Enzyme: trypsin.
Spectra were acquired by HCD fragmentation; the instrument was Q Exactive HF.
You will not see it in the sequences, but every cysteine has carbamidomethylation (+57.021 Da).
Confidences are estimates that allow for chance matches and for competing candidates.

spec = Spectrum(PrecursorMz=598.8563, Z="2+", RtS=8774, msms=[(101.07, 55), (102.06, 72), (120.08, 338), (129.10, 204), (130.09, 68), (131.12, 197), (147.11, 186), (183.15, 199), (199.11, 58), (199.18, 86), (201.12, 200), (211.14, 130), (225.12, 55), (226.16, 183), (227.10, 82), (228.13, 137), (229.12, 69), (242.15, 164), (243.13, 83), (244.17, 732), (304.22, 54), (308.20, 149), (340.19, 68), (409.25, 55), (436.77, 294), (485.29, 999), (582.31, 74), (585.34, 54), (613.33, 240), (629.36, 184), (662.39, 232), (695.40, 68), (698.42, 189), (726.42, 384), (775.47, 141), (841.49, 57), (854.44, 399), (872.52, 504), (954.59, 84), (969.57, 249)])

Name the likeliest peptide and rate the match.
GGLPPLTGFLPK
P(correct): 0.99

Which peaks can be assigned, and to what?
imm(F)	120.08
y1-H2O	129.10
y1-NH3	130.09
y1	147.11
int LP-CO	183.15
int LP	211.14
y2-H2O	226.16
b3	228.13
y2	244.17
int LPP	308.20
int PPLT	409.25
y8^2+	436.77
y9^2+	485.29
int PPLTGF	613.33
int PLTGFL	629.36
y6	662.39
y7	775.47
y8	872.52
y9	969.57